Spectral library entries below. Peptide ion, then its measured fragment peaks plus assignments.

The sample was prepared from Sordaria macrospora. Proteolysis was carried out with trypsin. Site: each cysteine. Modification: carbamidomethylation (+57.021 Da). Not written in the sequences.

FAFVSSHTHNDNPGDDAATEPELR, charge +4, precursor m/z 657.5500
1. 514.298 : 100 (y4)
2. 744.389 : 41 (y6)
3. 1357.586 : 32 (b12)
4. 1741.711 : 25 (b16)
5. 385.135 : 21 (internal PGDD)
6. 288.202 : 21 (y2)
7. 643.343 : 18 (y5)
8. 219.112 : 17 (b2)
9. 815.423 : 17 (y7)
10. 191.118 : 13 (a2)
11. 1812.740 : 10 (b17)
12. 366.180 : 9 (b3)
13. 871.861 : 8
14. 1139.477 : 6
15. 219.149 : 6 (internal FV-CO)
16. 456.173 : 5 (internal PGDDA)
17. 497.274 : 5 (y4-NH3)
18. 797.415 : 5 (y7-H2O)
19. 270.107 : 5 (internal PGD)
20. 417.245 : 5 (y3)
21. 231.098 : 5 (internal TE)
22. 203.103 : 4 (internal TE-CO)
23. 893.353 : 4
24. 1243.539 : 4 (b11)
25. 984.432 : 4
26. 1511.663 : 4 (b14)
27. 814.341 : 4
28. 1523.599 : 4
29. 868.449 : 3 (y8-H2O)
30. 1277.457 : 3
31. 863.345 : 3
32. 898.376 : 3 (b17-NH3^2)
33. 213.087 : 3 (internal TE-H2O)
34. 907.375 : 2
35. 321.160 : 2
36. 227.102 : 2 (internal EP)
37. 1329.573 : 2
38. 625.328 : 2 (y5-H2O)
39. 197.429 : 2
40. 610.240 : 2
41. 659.338 : 2
42. 862.854 : 2 (b16-NH3^2)
43. 983.466 : 2 (y9-H2O)
44. 886.457 : 2 (y8)
45. 753.796 : 2
46. 992.405 : 2
47. 1340.559 : 2 (b12-NH3)
48. 340.186 : 2 (internal PEL)
49. 367.128 : 2
50. 813.843 : 1 (b15^2)
51. 942.896 : 1
52. 779.306 : 1
53. 271.177 : 1 (y2-NH3)
54. 1155.519 : 1 (y11-H2O)
55. 1348.475 : 1
56. 247.142 : 1 (internal FV)
57. 704.803 : 1
58. 705.287 : 1 (b20^3)
59. 680.291 : 1
60. 627.291 : 1 (y12-NH3^2)
61. 1260.436 : 1
62. 776.374 : 1 (b7)
63. 876.317 : 1
64. 399.223 : 1
Confidence: 99%

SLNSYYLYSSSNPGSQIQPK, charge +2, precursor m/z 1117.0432
1. 854.474 : 100 (y8)
2. 1392.677 : 89 (y13)
3. 1229.618 : 88 (y12)
4. 1505.764 : 49 (y14)
5. 1668.819 : 46 (y15)
6. 244.166 : 44 (y2)
7. 1142.579 : 35 (y11)
8. 1055.549 : 25 (y10)
9. 611.314 : 23 (internal PGSQIQ)
10. 968.516 : 20 (y9)
11. 547.251 : 19 (b5-H2O)
12. 710.314 : 17 (b6-H2O)
13. 355.197 : 16 (y3-NH3)
14. 986.457 : 15 (b8-H2O)
15. 384.187 : 15 (b4-H2O)
16. 354.213 : 12 (y3-H2O)
17. 529.242 : 12
18. 728.325 : 11 (b6)
19. 365.146 : 10 (internal NSY)
20. 433.208 : 9
21. 372.224 : 9 (y3)
22. 1230.605 : 9
23. 823.400 : 9 (b7-H2O)
24. 402.200 : 9 (b4)
25. 485.309 : 8 (y4)
26. 530.226 : 8
27. 693.289 : 8
28. 841.404 : 8 (b7)
29. 502.230 : 8
30. 201.124 : 7 (b2)
31. 596.263 : 7
32. 1830.897 : 7
33. 414.165 : 7 (internal SYY)
34. 315.167 : 7 (b3)
35. 509.239 : 7
36. 665.289 : 7
37. 613.372 : 7 (y5)
38. 226.155 : 6 (y2-H2O)
39. 519.255 : 6
40. 806.373 : 6
41. 173.128 : 6 (a2)
42. 520.240 : 6
43. 711.301 : 6 (b6-NH3)
44. 537.267 : 6 (a5)
45. 824.381 : 6 (b7-NH3)
46. 565.257 : 6 (b5)
47. 692.300 : 6
48. 1212.593 : 5 (y12-NH3)
49. 202.082 : 5 (internal NS)
50. 1506.749 : 5
51. 683.296 : 5
52. 1004.473 : 5 (b8)
53. 1211.606 : 5 (y12-H2O)
54. 396.155 : 5 (internal SYY-H2O)
55. 528.209 : 5 (internal NSYY)
56. 370.169 : 5
57. 483.255 : 5 (internal PGSQI)
58. 700.395 : 5 (y6)
59. 347.135 : 5 (internal NSY-H2O)
60. 1021.459 : 5
61. 1149.511 : 5
62. 641.296 : 5
63. 1375.651 : 5 (y13-NH3)
64. 527.249 : 4 (internal SYYL)
Confidence: 99%

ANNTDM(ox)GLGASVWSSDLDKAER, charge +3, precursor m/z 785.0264
1. 1206.571 : 100 (y10)
2. 1020.494 : 86 (y9)
3. 1520.740 : 42 (y14)
4. 846.427 : 38 (y7)
5. 933.467 : 35 (y8)
6. 1837.876 : 27 (y17)
7. 1392.676 : 26 (y12)
8. 503.294 : 24 (y4)
9. 186.087 : 24 (b2)
10. 731.409 : 20 (y6)
11. 977.457 : 15
12. 761.373 : 14
13. 618.322 : 13 (y5)
14. 175.119 : 11 (y1)
15. 1305.637 : 11 (y11)
16. 375.201 : 11 (y3)
17. 1189.553 : 10 (y10-NH3)
18. 216.098 : 10 (internal NT)
19. 845.924 : 10 (y16^2)
20. 1018.519 : 9
21. 1004.497 : 8
22. 1027.969 : 8
23. 945.457 : 7
24. 903.456 : 7
25. 300.131 : 6 (b3)
26. 272.171 : 6
27. 169.059 : 6 (b2-NH3)
28. 775.403 : 6
29. 444.243 : 6
30. 834.410 : 6
31. 817.909 : 5
32. 198.087 : 5 (internal NT-H2O)
33. 1076.505 : 5
34. 1773.865 : 5
35. 1268.595 : 5
36. 1013.400 : 5
37. 752.354 : 5 (y14-NH3^2)
38. 887.938 : 5
39. 732.859 : 5
40. 1294.648 : 4
41. 993.479 : 4
42. 904.443 : 4
43. 1022.485 : 4
44. 226.119 : 4
45. 320.091 : 4 (internal DM(ox)G)
46. 1084.991 : 4
47. 697.343 : 4
48. 283.104 : 4 (b3-NH3)
49. 297.156 : 4
50. 401.176 : 4 (b4)
51. 1147.501 : 4 (b12)
52. 1464.698 : 4
53. 516.209 : 3 (b5)
54. 1176.579 : 3
55. 1181.564 : 3
56. 947.486 : 3
57. 995.975 : 3
58. 654.352 : 3
59. 229.094 : 3 (internal NN)
60. 339.130 : 3
61. 384.153 : 3 (b4-NH3)
62. 284.123 : 3
63. 215.139 : 3
64. 604.295 : 3
Confidence: 99%

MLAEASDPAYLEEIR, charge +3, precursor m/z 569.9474
1. 822.435 : 100 (y6)
2. 659.373 : 82 (y5)
3. 136.076 : 74 (immonium Y)
4. 546.289 : 68 (y4)
5. 718.308 : 39 (b7)
6. 990.524 : 33 (y8)
7. 217.137 : 31 (a2)
8. 288.203 : 28 (y2)
9. 893.475 : 22 (y7)
10. 417.248 : 20 (y3)
11. 886.393 : 18 (b9)
12. 175.119 : 15 (y1)
13. 129.102 : 14
14. 245.132 : 13 (b2)
15. 201.087 : 12 (internal AE)
16. 249.160 : 12 (internal YL-CO)
17. 700.301 : 10 (b7-H2O)
18. 445.209 : 10 (b4)
19. 120.081 : 10
20. 272.123 : 9 (internal AEA)
21. 169.098 : 9 (internal PA)
22. 316.169 : 8 (b3)
23. 172.115 : 8
24. 516.247 : 8 (b5)
25. 474.182 : 7
26. 456.168 : 7
27. 141.102 : 5 (internal PA-CO)
28. 173.092 : 5 (internal AE-CO)
29. 327.131 : 5
30. 868.387 : 5 (b9-H2O)
31. 271.177 : 4 (y2-NH3)
32. 332.160 : 4 (internal PAY)
33. 215.139 : 4 (internal LE-CO)
34. 528.272 : 4 (y4-H2O)
35. 119.047 : 4
36. 372.177 : 3 (internal LEE)
37. 1263.620 : 3 (y11)
38. 197.128 : 3
39. 243.134 : 3 (internal LE)
40. 403.149 : 3 (internal EASD)
41. 155.082 : 3
42. 385.136 : 2
43. 277.154 : 2 (internal YL)
44. 495.767 : 2 (y8^2)
45. 604.238 : 2
46. 385.208 : 2 (internal LAEA)
47. 498.236 : 2 (b5-H2O)
48. 256.093 : 2
49. 1192.561 : 2
50. 315.177 : 2
51. 1049.448 : 2 (b10)
52. 755.351 : 2
53. 585.269 : 2 (b6-H2O)
54. 408.185 : 2
55. 815.353 : 2 (b8)
56. 1105.561 : 2 (y9)
57. 277.120 : 2
58. 240.134 : 2
59. 367.126 : 2
60. 484.257 : 2
61. 185.129 : 2 (internal LA)
62. 413.221 : 1
63. 126.466 : 1
64. 259.094 : 1 (internal EE)
Confidence: 99%